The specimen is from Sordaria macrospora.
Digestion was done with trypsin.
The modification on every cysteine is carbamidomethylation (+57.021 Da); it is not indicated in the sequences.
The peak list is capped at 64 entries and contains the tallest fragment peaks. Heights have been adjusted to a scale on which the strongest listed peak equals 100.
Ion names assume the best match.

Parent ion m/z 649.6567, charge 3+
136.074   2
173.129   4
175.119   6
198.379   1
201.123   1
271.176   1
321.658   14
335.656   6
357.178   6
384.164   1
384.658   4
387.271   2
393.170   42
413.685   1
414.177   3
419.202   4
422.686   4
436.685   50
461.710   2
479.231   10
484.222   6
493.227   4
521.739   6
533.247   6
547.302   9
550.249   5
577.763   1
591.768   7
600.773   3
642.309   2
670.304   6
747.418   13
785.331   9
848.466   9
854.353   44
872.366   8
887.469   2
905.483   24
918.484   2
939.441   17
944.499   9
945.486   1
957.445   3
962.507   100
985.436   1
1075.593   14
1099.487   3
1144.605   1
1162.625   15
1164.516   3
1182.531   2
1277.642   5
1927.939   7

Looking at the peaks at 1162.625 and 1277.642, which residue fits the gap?
Measured gap 115.017 versus residue mass 115.027: a match to aspartate (D).

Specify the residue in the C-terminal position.
Arginine, R.

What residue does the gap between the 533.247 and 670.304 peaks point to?
Difference 137.057, in line with histidine (H) (residue mass 137.059).

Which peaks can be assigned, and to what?
y1 +R 175.119
y3 +VI 387.271
y4 +C 547.302
y6 +VT 747.418
y7 +T 848.466
y8 +G 905.483
y9 +G 962.507
y10 +I 1075.593
y11 +S 1162.625
y12 +D 1277.642
b3 +FRD 419.202
b4 +N 533.247
b5 +H 670.304
b5++ 335.656
b6 +D 785.331
b6++ 393.170
b7 +S 872.366
b7++ 436.685
b8++ +I 493.227
b9++ +G 521.739
b10 +G 1099.487
b10++ 550.249
b11++ +T 600.773
y2-NH3 271.176
y8-H2O 887.469
y9-H2O 944.499
y9-NH3 945.486
y11-H2O 1144.605
b6-H2O++ 384.164
b6-NH3++ 384.658
b7-H2O 854.353
b8-H2O++ 484.222
b11-H2O 1182.531
b11-H2O++ 591.768
a5 642.309
SI-CO internal 173.129
SI internal 201.123

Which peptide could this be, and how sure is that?
FRDNHDSIGGTVTCVIR, probability 0.99

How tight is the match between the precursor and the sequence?
The m/z should be 649.6549 in theory, so the error is +2.8 ppm.

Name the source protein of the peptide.
Chorismate synthase (SMACR_04156, A0A8S8ZSF5), residues 333 to 349.

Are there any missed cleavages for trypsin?
The number of missed sites is 1: after R2.